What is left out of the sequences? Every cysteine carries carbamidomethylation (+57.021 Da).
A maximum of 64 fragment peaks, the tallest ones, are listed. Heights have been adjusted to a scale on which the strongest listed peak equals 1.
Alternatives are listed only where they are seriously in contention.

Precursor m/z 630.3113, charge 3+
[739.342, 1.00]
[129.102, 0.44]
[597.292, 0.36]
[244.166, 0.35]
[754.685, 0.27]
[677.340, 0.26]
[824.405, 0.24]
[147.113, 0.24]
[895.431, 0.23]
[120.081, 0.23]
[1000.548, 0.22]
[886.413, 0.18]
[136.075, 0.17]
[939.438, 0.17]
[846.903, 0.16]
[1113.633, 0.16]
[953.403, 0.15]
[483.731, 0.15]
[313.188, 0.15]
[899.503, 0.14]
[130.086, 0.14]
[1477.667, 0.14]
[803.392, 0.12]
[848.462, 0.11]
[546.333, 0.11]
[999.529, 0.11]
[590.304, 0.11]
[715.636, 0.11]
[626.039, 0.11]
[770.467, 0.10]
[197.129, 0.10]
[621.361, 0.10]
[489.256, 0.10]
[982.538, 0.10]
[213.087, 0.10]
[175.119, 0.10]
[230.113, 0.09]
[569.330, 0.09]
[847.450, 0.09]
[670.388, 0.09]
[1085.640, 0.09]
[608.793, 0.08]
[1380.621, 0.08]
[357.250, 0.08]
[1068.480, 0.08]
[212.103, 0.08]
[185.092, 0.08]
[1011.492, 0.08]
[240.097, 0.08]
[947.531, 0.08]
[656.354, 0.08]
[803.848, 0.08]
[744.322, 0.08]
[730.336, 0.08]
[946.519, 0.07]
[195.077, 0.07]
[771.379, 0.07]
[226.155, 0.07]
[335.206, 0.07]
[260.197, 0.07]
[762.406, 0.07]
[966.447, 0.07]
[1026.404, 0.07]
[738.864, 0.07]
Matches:
1) VPSKPPTNEDFSTWQR (confidence 0.99)
Cleavages seen: 12 of 15
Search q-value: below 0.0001
Protein's organism: Pisum sativum
Order not fixed by the main ion series: P6-N8, W14-Q15
Peak annotations: y12²⁺ (739.342), y15³⁺ (597.292), y5 (677.340), y6 (824.405), y15²⁺ (895.431), Imm-F (120.081), y15-H2O²⁺ (886.413), y7 (939.438), y14²⁺ (846.903), int(PSK) (313.188), y12 (1477.667), y13²⁺ (803.392), y4 (590.304), b2 (197.129), y3 (489.256), y1 (175.119), y11 (1380.621), y8 (1068.480), y12-H2O²⁺ (730.336)

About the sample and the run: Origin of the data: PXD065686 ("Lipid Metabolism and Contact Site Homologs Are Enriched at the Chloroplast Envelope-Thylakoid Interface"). Species: Lathyrus oleraceus. Recorded for this sample: material: chloroplast membrane fraction; extract: sucrose gradient membrane fraction, in-gel tryptic digest. Proteins were digested with trypsin. The peptides were measured on Orbitrap Eclipse.